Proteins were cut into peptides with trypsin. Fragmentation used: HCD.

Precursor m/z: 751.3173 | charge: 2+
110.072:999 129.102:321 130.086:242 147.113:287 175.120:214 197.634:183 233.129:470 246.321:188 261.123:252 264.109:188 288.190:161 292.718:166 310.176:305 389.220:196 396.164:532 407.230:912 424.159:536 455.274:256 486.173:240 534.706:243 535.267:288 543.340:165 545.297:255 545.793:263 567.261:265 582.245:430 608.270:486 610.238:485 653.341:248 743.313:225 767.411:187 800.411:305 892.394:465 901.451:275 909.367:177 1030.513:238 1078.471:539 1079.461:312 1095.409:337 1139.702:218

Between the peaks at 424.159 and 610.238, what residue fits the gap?
Peak-to-peak difference 186.079; matches tryptophan (W), residue mass 186.079.

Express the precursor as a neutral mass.
The value is 1500.620 Da, the product of (m/z − 1.00728) and 2.

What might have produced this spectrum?
GNDHWSTHC[Carbamidomethyl]PYK
Posterior probability: 99%

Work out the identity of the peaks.
immonium H = 110.07, y1-H2O = 129.10, y1-NH3 = 130.09, y1 = 147.11, internal PY-CO = 233.13, internal PY = 261.12, y2 = 310.18, y3-H2O = 389.22, a4 = 396.16, y3 = 407.23, b4 = 424.16, y4 = 567.26, a5 = 582.25, y9^2 = 608.27, b5 = 610.24, y7 = 892.39, y8 = 1078.47, b9 = 1095.41

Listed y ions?
y1, y2, y3, y4, y7, y8 and y9.

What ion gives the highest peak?
The peak at m/z 110.072 is immonium H: the immonium ion of histidine.

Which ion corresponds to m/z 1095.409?
m/z 1095.409: b9, the first 9 residues (GNDHWSTHC), charge 1+.